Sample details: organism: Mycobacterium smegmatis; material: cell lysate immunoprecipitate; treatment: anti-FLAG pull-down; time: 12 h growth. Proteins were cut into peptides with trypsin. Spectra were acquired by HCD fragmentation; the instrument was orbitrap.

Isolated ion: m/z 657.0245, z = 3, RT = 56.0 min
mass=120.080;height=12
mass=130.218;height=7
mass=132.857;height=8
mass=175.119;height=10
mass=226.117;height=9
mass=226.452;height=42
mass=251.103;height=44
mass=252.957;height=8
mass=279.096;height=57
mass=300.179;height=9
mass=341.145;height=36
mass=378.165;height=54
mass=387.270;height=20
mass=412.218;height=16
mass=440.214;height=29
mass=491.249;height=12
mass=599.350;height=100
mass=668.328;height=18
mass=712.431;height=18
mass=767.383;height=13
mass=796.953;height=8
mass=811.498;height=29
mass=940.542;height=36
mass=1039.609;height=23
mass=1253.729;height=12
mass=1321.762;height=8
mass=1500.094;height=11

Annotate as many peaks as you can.
y1 +R 175.12 | y3 +VL 387.27 | y5 +PD 599.35 | y5++ 300.18 | y6 +I 712.43 | y7 +V 811.50 | y8 +E 940.54 | y9 +V 1039.61 | b2 +DY 279.10 | b3 +V 378.17 | b4 +I 491.25 | a2 251.10 | int PQ 226.12 | int PQD 341.15 | int PQDV 440.21 | int PQDVVE 668.33

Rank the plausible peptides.
DYVIPQDVVEVIPDVLR
Confidence in the match: 0.99

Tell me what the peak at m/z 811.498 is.
Identity of m/z 811.498: y7 - the last 7 residues (VIPDVLR), charge 1+.